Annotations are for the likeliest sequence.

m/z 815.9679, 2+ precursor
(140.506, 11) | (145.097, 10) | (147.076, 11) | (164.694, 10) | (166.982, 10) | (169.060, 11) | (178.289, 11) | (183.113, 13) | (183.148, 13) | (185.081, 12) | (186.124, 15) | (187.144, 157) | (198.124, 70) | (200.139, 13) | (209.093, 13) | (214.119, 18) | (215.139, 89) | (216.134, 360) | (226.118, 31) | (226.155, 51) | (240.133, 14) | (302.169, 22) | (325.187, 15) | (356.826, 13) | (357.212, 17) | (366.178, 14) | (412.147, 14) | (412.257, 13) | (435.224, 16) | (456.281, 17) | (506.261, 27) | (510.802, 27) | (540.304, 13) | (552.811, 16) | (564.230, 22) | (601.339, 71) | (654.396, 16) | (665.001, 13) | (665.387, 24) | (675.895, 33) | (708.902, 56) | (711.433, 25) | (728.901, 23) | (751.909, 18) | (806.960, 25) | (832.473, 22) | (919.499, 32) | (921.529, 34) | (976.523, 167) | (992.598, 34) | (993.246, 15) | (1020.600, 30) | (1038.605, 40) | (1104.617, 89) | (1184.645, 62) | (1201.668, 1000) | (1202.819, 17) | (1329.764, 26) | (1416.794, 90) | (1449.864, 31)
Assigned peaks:
| m/z | ion |
|---|---|
| 186.124 | internal-KG |
| 187.144 | a2 |
| 198.124 | internal-PQ-CO |
| 215.139 | b2 |
| 216.134 | internal-SK |
| 226.118 | internal-PQ |
| 226.155 | internal-KP |
| 302.169 | b3 |
| 325.187 | internal-PQV |
| 412.257 | b4-H2O |
| 506.261 | y4 |
| 552.811 | y10^2 |
| 601.339 | y11^2 |
| 665.387 | y12^2 |
| 675.895 | b13^2 |
| 708.902 | y13^2 |
| 806.960 | prec-H2O^2 |
| 832.473 | y7 |
| 919.499 | y8 |
| 976.523 | y9 |
| 1104.617 | y10 |
| 1184.645 | y11-NH3 |
| 1201.668 | y11 |
| 1329.764 | y12 |
| 1416.794 | y13 |
| 1449.864 | b14 |
Rank 1: TISKPKGSVRAPQVY (confidence 0.99)
PTMs: none
Molecular formula: C73H123N21O21
Matched intensity: 82%
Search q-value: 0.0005
Neutral mass: 1629.921 Da
Specificity: one end was not made by the enzyme
Residues whose order the peaks leave open: T1-I2, V9-A11, P12-Q13

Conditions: The sample comes from Caenorhabditis elegans. Meiotic nuclei isolated from young adults; anti-HA immunoprecipitation of SYP-4::HA, SDS-PAGE, in-gel trypsin or chymotrypsin digestion; nanoLC C18 (HSS T3) coupled to Orbitrap Fusion Lumos, positive mode, data-dependent MS/MS; Mascot search with phospho (STY). Sample conditions: strain: syp-4::ha(ie29); gfp::cosa-1(meIs8); genotype: HA-tagged SYP-4, GFP-tagged COSA-1; material: meiotic nuclei from germline; time: young adult (48 hours after L1); medium: peptone-enriched nematode growth medium with E. coli OP50; treatment: bait: anti-HA antibody (SYP-4::HA); extract: anti-HA immunoprecipitation, in-gel digestion. Digestion enzyme: chymotrypsin.